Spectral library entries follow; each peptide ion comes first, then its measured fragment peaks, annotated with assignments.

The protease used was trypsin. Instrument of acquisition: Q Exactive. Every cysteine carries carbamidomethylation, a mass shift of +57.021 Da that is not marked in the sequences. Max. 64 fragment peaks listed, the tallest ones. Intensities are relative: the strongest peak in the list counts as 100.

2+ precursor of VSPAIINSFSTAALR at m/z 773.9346
```
(110.072) 7
(113.744) 5
(113.746) 8
(115.087) 7
(120.081) 43 [F immonium]
(129.103) 29
(129.305) 5
(129.417) 5
(130.087) 17
(136.076) 60
(141.103) 33
(143.118) 6
(147.113) 24
(148.567) 5
(155.082) 5
(157.098) 6 [internal SP-CO]
(159.092) 16
(159.113) 5 [a2]
(169.098) 100 [b2-H2O]
(171.113) 9
(172.302) 6
(175.119) 27 [y1]
(185.093) 5 [internal SP]
(185.129) 7 [internal AI]
(187.108) 8 [b2]
(187.145) 8
(187.326) 5
(201.124) 19
(215.140) 7
(226.155) 6
(229.119) 6
(230.078) 7
(230.635) 5
(240.655) 6
(254.150) 6
(254.187) 16
(256.129) 16 [internal SPA]
(266.151) 5 [b3-H2O]
(272.160) 5
(282.182) 72 [internal PAI]
(303.987) 5
(315.166) 5 [internal INS]
(327.203) 5 [a4]
(333.192) 6
(341.219) 7 [internal IIN]
(355.198) 20 [b4]
(367.272) 5
(369.214) 16 [internal SPAI]
(468.283) 6 [b5]
(576.500) 6
(618.359) 10 [y6]
(618.448) 5
(745.425) 9
(765.425) 21 [y7]
(782.043) 5
(852.458) 37 [y8]
(874.519) 5
(966.502) 81 [y9]
(970.571) 15
(1062.571) 6
(1079.587) 84 [y10]
(1192.667) 27 [y11]
(1263.707) 6 [y12]
(1555.258) 6
```
Chance of being right: 0.99